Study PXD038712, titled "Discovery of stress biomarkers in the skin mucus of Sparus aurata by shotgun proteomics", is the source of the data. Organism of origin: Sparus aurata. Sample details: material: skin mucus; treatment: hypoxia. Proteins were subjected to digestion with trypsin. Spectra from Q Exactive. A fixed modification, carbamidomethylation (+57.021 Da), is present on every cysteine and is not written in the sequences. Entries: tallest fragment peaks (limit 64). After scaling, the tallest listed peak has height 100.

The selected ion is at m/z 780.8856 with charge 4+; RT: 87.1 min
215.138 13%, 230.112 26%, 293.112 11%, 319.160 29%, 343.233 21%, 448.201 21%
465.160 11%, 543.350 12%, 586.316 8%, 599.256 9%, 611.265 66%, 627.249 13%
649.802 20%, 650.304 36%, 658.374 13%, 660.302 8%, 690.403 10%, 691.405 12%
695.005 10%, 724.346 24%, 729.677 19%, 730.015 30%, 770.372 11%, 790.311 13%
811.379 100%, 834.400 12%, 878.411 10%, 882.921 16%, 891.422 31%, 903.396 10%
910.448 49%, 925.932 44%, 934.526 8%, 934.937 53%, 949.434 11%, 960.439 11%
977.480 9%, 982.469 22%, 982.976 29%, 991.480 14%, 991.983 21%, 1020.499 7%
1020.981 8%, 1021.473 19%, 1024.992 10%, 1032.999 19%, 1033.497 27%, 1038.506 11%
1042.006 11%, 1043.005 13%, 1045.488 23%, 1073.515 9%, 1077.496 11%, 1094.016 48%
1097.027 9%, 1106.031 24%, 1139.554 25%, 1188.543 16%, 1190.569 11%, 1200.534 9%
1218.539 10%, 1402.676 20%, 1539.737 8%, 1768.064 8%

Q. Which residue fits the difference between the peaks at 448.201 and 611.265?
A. Gap of 163.064 observed, consistent with residue mass 163.063 for tyrosine (Y).

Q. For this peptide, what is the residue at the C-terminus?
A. It is lysine (K).

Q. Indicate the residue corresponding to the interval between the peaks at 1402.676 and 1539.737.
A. It works out to 137.061, which fits histidine (H) (residue mass 137.059).

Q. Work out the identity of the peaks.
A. [(319.16, "y3"), (448.20, "y4"), (611.27, "y5"), (724.35, "y6"), (811.38, "y7"), (910.45, "y8"), (1038.51, "y9"), (1139.55, "y10"), (960.44, "b9"), (1073.52, "b10"), (1188.54, "b11"), (1402.68, "b13"), (1539.74, "b14"), (770.37, "b14^2+"), (834.40, "b15^2+"), (891.42, "b16^2+"), (934.94, "b17^2+"), (991.48, "b18^2+"), (1042.01, "b19^2+"), (695.01, "b19^3+"), (1106.03, "b20^2+"), (1020.50, "y9-H2O"), (1021.47, "y9-NH3"), (925.93, "b17-H2O^2+"), (982.47, "b18-H2O^2+"), (1033.00, "b19-H2O^2+"), (1033.50, "b19-NH3^2+"), (1097.03, "b20-H2O^2+"), (1190.57, "b22-NH3^2+"), (215.14, "internal-TL"), (230.11, "internal-TQ"), (293.11, "internal-YE"), (465.16, "internal-YEGD"), (982.98, "b18-H2O^2+ M+1"), (991.98, "b18^2+ M+1")]

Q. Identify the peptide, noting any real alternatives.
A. ATTEDRNTALDTLHQNSITQVSIYEGDK
Est. probability: 99%

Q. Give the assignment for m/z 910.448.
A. The ion y8 gives the peak at m/z 910.448; it corresponds to the last 8 residues (VSIYEGDK), charge 1+.

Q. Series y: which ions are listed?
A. y3, y4, y5, y6, y7, y8, y9 and y10.

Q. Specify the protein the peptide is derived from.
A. Actin-related protein 2/3 complex subunit (ARPC1B, A0A671U188), residues 310 to 337.

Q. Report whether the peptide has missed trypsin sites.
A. 1 missed: after R6.